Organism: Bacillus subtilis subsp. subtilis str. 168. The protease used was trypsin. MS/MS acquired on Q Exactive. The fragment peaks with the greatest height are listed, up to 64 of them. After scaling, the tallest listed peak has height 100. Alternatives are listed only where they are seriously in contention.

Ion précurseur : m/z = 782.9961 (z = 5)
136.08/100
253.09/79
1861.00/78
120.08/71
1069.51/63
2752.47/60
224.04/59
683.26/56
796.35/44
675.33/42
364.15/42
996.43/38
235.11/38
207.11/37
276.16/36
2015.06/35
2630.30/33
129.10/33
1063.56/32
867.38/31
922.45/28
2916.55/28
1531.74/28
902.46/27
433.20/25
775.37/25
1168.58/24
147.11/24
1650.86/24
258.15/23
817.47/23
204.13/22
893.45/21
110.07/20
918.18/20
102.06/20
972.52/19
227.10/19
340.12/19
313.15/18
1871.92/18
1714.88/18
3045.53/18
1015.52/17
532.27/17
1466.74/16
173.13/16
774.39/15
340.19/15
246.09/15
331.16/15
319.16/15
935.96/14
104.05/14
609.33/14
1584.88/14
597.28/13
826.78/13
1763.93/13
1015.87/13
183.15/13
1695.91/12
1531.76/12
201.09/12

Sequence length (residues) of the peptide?
A total of 33 residues.

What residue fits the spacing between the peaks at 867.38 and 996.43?
The difference is 129.05, which corresponds to glutamate (E), residue mass 129.04.

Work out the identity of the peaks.
136.08 = Y immonium; 253.09 = b2+; 1861.00 = y16+; 120.08 = F immonium; 1069.51 = y8+; 2752.47 = y23+; 683.26 = b6+; 796.35 = b7+; 364.15 = internal AEY; 996.43 = b9+; 276.16 = y2+; 2630.30 = b23+; 129.10 = y1-H2O+; 867.38 = b8+; 922.45 = y7+; 775.37 = y6+; 1168.58 = y9+; 147.11 = y1+; 1650.86 = y14+; 258.15 = y2-H2O+; 110.07 = H immonium; 102.06 = E immonium; 972.52 = y24+++; 340.12 = b3+; 1015.52 = y25+++; 1466.74 = y12+; 331.16 = y5++; 1763.93 = y15+; 201.09 = internal AE

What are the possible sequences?
DHSLDDLAEYFQTHHIKPLALNALVFFNNRDEK
Certainty: 0.99

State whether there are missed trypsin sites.
1: after R30.

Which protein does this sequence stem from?
Inosose isomerase (iolI, P42419), residues 45 to 77.

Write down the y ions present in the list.
y1, y2, y5, y6, y7, y8, y9, y12, y14, y15, y16, y23, y24 and y25.

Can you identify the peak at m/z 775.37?
Ion: y6+. m/z: 775.37. Corresponds to the last 6 residues (NNRDEK), charge 1+.